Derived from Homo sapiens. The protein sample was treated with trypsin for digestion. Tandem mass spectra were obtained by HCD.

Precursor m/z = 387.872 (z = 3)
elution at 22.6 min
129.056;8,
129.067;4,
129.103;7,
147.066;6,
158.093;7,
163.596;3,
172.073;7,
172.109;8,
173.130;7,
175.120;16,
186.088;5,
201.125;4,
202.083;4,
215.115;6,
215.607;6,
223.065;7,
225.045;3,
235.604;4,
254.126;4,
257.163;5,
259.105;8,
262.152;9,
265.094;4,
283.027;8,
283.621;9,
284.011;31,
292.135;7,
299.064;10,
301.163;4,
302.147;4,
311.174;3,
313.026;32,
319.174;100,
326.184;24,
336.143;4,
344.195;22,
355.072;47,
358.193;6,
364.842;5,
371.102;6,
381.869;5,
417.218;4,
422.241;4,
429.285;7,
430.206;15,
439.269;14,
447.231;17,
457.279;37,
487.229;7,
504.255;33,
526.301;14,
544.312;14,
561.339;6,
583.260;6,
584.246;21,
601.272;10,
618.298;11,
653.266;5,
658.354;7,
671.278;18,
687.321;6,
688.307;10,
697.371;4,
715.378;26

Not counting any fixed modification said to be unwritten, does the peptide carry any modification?
None to report.

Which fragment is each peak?
y(1) +R = 175.120, y(2) +S = 262.152, y(3) +G = 319.174, y(4) +Q = 447.231, y(5) +G = 504.255, y(6) +N = 618.298, b(3) +KGA = 257.163, b(4) +S = 344.195, b(5) +L = 457.279, b(6) +S = 544.312, b(7) +N = 658.354, b(8) +G = 715.378, b(8)^2+ = 358.193, y(1)-17 = 158.093, y(3)-18 = 301.163, y(3)-17 = 302.147, y(4)-17 = 430.206, y(4)-18^2+ = 215.115, y(4)-17^2+ = 215.607, y(5)-17 = 487.229, y(6)-17 = 601.272, y(7)-18 = 687.321, y(7)-17 = 688.307, b(4)-18 = 326.184, b(4)-18^2+ = 163.596, b(5)-18 = 439.269, b(6)-18 = 526.301, b(8)-18 = 697.371, a(5) = 429.285, parent-18^3+ = 381.869, internal GA = 129.067, internal NG = 172.073, internal SL-28 = 173.130, internal GQ = 186.088, internal SL = 201.125, internal SN = 202.083, internal SNG = 259.105

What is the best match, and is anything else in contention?
KGASLSNGQGSR
Confidence: confident

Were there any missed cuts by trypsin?
No cut occurred after K1, so the count is 1.